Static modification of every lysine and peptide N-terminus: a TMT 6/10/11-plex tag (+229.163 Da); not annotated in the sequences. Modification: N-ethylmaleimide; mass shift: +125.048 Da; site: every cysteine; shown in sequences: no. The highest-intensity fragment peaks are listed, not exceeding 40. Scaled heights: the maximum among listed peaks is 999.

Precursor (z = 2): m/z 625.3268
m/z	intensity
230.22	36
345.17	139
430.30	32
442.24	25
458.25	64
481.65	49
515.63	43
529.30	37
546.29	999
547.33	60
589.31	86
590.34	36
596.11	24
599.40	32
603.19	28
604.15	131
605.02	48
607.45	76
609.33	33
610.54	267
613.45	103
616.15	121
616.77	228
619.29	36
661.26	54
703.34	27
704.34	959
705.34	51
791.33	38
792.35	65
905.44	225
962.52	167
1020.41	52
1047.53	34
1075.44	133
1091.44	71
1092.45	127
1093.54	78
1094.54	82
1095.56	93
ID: DLMDSNGIR
Match confidence: 99%
Elemental formula: C48[13C]4H89N14[15N]O18S; Mass error: +4.4 ppm; Backbone bonds with an ion: 6 of 8; Source protein: DnaJ heat shock protein family (Hsp40) member C13 (Dnajc13, D4AFX7); Observed mass: 1248.639 Da; Order not shown by the fragments: D1-L2, N6-G7
Marked peaks: 546.29 is y5, 704.34 is b4, 905.44 is y8 or b6, 962.52 is b7, 345.17 is y3 or b1, 1075.44 is b8, 616.15 is precursor-H2O²⁺, 589.31 is b3, 792.35 is y7, 458.25 is b2, 547.33 is y5 isotope, 661.26 is y6, 705.34 is b4 isotope, 791.33 is b5, 529.30 is y5-NH3, 230.22 is y4²⁺, 590.34 is b3 isotope, 1047.53 is a8, 430.30 is a2, 442.24 is y4-NH3

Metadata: The sample originates from Mus musculus. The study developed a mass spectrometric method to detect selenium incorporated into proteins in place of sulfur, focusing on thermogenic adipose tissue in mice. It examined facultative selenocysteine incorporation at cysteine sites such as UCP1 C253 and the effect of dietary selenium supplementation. Enzyme: trypsin. Spectra from LTQ Orbitrap Velos, fragmentation method CID. Fragment tolerance: 0.5 m/z.